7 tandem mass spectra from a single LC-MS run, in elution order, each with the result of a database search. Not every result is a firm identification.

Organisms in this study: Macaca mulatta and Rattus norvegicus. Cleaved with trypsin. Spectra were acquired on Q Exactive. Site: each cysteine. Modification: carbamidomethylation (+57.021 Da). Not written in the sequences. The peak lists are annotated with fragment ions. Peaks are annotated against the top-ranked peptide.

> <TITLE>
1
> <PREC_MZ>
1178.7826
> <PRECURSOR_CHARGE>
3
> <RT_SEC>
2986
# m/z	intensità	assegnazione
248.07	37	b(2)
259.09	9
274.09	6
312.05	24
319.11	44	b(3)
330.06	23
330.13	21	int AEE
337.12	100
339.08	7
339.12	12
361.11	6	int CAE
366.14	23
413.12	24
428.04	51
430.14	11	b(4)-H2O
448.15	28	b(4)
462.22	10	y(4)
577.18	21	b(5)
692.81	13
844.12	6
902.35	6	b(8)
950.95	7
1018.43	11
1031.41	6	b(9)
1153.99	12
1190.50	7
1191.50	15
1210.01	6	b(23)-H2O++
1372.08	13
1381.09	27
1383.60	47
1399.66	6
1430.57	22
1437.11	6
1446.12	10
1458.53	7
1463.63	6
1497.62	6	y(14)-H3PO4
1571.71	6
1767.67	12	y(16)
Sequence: SCAEEPEVEPEAHEGDGDKKGNAEGS[Phospho]S[Phospho]DEEGK via the M+1 peak
Confidence in the match: leaning
Alternative assignments: SCAEEPEVEPEAHEGDGDKKGN[Deamidated]AEGS[Phospho]S[Phospho]DEEGK (doubtful)

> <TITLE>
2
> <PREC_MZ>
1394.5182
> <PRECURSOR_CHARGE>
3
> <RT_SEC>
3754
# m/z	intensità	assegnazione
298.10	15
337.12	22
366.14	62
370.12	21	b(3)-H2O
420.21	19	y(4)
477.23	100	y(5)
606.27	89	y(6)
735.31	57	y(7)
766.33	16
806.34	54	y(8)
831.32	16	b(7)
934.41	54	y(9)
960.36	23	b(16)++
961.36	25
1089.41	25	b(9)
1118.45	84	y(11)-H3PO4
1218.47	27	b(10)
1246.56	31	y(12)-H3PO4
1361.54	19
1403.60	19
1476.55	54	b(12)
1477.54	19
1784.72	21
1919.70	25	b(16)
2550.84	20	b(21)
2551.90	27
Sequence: EEEEGEKEEEEEGQEEEEEEDEGVKS[Phospho]DQAEEGGSEK via the M+2 peak
Confidence in the match: leaning
Alternative assignments: EEEEGEKEEEEEGQ[Deamidated]EEEEEEDEGVKS[Phospho]DQAEEGGSEK via the M+1 peak (doubtful)

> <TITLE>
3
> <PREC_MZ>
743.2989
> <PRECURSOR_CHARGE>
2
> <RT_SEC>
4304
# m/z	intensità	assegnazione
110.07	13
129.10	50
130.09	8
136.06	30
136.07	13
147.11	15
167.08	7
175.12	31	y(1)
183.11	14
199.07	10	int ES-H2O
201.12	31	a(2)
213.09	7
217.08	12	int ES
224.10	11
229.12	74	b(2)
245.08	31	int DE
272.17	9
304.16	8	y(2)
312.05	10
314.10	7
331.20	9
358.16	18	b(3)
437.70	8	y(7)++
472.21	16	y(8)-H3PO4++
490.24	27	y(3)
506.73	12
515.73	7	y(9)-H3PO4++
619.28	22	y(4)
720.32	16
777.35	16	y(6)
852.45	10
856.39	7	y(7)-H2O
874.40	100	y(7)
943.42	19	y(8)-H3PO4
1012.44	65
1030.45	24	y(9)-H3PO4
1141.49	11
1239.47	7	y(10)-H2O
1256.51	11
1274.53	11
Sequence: IDESS[Phospho]PGTEWER
Confidence in the match: confident
Molecular formula: C59H89N16O27P; Intensity explained: 58%

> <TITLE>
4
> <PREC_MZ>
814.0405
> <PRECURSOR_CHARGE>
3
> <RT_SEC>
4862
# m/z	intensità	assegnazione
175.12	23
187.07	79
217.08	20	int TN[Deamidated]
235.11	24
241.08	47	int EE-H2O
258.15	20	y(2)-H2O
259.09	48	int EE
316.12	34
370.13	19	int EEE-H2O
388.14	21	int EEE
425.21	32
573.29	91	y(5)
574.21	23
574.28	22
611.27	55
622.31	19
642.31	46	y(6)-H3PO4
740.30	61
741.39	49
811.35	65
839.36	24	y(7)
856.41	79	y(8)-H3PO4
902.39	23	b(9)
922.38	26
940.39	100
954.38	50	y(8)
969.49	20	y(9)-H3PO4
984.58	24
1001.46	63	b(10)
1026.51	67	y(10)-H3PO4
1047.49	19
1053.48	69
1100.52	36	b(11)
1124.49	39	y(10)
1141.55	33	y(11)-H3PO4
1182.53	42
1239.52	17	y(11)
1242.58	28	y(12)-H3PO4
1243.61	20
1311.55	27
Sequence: GSGQEEEKGVVTN[Deamidated]GLDVS[Phospho]PAEEK
Confidence in the match: fairly confident
Molecular formula: C97H159N26O45P; Intensity explained: 49%

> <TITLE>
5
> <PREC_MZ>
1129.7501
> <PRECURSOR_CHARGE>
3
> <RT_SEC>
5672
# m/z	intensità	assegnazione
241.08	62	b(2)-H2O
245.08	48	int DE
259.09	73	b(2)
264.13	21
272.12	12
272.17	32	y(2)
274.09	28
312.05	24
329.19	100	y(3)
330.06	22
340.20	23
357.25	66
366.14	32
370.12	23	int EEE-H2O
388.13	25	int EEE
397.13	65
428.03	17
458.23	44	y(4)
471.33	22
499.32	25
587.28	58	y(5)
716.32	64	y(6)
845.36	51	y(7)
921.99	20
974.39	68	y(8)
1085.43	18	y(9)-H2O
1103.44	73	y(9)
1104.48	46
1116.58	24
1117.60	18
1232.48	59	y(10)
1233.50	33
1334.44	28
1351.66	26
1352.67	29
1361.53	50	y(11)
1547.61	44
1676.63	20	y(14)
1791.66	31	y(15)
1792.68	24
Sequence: EEIQDEEDDDDYVDEGEEEEEEEEEGPR via the M+1 peak
Confidence in the match: tentative
Alternative assignments: EEIQ[Deamidated]DEEDDDDYVDEGEEEEEEEEEGPR (doubtful)

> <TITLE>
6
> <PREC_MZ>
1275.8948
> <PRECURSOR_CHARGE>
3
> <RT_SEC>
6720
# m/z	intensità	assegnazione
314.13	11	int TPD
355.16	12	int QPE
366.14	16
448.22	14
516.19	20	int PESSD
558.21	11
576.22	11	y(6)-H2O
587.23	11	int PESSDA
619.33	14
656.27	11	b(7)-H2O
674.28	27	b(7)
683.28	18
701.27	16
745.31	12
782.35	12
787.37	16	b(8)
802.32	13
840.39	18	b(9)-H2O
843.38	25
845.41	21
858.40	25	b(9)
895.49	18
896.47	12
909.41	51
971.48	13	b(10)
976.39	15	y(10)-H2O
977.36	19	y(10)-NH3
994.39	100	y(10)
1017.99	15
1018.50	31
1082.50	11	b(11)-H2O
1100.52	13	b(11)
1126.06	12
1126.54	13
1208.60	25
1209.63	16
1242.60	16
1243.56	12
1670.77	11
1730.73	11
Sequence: LAGDMGELALEGAEGQAEGSTPDKEASSQPESSDANTSS via the M+2 peak
Confidence in the match: tentative

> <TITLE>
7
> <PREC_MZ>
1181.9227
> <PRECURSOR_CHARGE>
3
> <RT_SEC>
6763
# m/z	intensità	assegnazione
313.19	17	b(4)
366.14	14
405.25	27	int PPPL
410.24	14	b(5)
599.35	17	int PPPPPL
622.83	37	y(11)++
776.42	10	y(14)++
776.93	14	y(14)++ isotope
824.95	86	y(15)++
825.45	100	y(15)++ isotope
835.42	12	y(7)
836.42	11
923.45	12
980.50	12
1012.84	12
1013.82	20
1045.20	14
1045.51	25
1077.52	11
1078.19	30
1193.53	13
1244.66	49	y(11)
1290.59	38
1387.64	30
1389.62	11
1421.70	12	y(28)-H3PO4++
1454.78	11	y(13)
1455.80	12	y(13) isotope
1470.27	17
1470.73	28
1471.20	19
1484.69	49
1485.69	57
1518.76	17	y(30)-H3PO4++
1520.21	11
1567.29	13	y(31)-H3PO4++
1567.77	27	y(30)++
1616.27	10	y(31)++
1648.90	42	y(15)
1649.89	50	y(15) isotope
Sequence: AAVAPPPPPLPGS[Phospho]SN[Deamidated]SGSETPPPLPPKSPSFQTQK
Confidence in the match: fairly confident
Molecular formula: C156H244N39O53P; Intensity explained: 57%